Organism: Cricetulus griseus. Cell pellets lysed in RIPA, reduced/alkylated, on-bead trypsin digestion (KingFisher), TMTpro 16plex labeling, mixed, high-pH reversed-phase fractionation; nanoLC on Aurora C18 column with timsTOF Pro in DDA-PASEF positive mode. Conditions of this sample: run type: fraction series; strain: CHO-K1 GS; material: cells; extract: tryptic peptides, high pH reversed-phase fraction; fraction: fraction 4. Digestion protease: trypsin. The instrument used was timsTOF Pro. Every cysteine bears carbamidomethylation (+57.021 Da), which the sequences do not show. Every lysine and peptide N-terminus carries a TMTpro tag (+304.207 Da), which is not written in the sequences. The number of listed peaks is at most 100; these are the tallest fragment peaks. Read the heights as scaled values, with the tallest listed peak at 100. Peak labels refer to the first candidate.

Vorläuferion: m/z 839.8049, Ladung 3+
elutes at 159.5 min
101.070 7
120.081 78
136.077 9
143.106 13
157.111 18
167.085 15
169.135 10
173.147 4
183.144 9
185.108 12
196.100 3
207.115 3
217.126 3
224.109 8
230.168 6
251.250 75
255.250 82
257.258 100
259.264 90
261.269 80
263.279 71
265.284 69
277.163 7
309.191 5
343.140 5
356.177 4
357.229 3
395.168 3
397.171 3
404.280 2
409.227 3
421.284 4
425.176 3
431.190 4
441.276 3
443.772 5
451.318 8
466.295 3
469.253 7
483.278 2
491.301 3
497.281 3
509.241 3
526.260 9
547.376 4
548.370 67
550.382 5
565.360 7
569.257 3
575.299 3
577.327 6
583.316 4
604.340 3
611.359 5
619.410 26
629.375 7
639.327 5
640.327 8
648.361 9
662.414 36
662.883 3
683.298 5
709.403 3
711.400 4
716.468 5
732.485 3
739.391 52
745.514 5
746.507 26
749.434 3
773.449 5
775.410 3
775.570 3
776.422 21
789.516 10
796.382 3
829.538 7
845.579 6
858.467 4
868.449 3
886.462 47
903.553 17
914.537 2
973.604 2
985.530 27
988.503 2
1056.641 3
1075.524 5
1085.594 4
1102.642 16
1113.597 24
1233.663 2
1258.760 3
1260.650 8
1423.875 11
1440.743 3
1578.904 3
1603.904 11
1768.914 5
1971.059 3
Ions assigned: 120.081 F immonium, 548.370 y2, 739.391 b4, 886.462 b5, 985.530 b6, 619.410 y3, 1113.597 b7, 903.553 y6, 789.516 y5, 136.077 Y immonium, 526.260 PSGLNG internal, 640.327 b3, 1260.650 b8, 451.318 y1, 629.375 y10 2+, 101.070 Q immonium, 1768.914 b14-NH3, 443.772 y6-NH3 2+, 1085.594 a7, 711.400 a4, 858.467 a5, 732.485 y4, 1056.641 y8-NH3, 868.449 b5-H2O
Leading candidate: DYGVFVQFPSGLNGLAPK, near certain
Formula: C106[13C]14H183N23[15N]4O31
Theoretical neutral mass: 2516.3924 Da
Error: +0.2 ppm
Intensity explained: 30%
Precursor neutral mass: 2516.393 Da
Residues whose order the peaks leave open: D1-G3, P9-L12
Probable co-eluting peptide: VLQALGSEPIQYAVPVVK, 3+, precursor 840.51. Ions: 746.507 y4, 845.579 y5, 973.604 b7, 1102.642 b8, 1603.904 b12